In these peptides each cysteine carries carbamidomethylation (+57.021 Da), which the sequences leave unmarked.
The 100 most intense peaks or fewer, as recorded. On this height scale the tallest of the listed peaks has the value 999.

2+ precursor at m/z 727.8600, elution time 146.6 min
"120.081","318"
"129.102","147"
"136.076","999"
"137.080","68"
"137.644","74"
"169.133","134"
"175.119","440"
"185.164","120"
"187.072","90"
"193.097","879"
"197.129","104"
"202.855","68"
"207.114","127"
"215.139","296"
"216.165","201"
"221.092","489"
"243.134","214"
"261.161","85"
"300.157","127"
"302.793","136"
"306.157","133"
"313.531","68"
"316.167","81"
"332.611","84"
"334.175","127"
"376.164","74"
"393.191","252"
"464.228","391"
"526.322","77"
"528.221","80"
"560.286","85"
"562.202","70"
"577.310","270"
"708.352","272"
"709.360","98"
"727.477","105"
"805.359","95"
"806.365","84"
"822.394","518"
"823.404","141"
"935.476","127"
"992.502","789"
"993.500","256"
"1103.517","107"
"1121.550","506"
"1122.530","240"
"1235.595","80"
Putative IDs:
  GYIEGLNMLASMR [very strong, 99%]
Calculated monoisotopic mass: 1453.7058 Da | Precursor mass error: -0.2 ppm | From protein: Glutamate-pyruvate aminotransferase AlaA (PMI1765, B4EZD3) | Neutral mass: 1453.705 Da
Labelled peaks:
Y immonium	136.076
Y immonium+i	137.080
y1	175.119
internal EG	187.072
a2	193.097
internal IE-28	215.139
b2	221.092
internal IE	243.134
internal IEG	300.157
y2	306.157
b3-18	316.167
b3	334.175
y3-17	376.164
y3	393.191
y4	464.228
y5-17	560.286
y5	577.310
y6	708.352
y6+i	709.360
y7-17	805.359
y7-17+i	806.365
y7	822.394
y7+i	823.404
y8	935.476
y9	992.502
y9+i	993.500
y10-18	1103.517
y10	1121.550

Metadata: Species listed for the study: Candida albicans and Proteus mirabilis HI4320. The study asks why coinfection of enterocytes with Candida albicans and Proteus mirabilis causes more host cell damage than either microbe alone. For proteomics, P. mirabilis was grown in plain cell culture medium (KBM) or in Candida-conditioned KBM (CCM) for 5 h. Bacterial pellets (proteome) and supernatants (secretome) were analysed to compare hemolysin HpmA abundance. Digest: trypsin. The mass spectrometer used for acquisition was Q Exactive HF.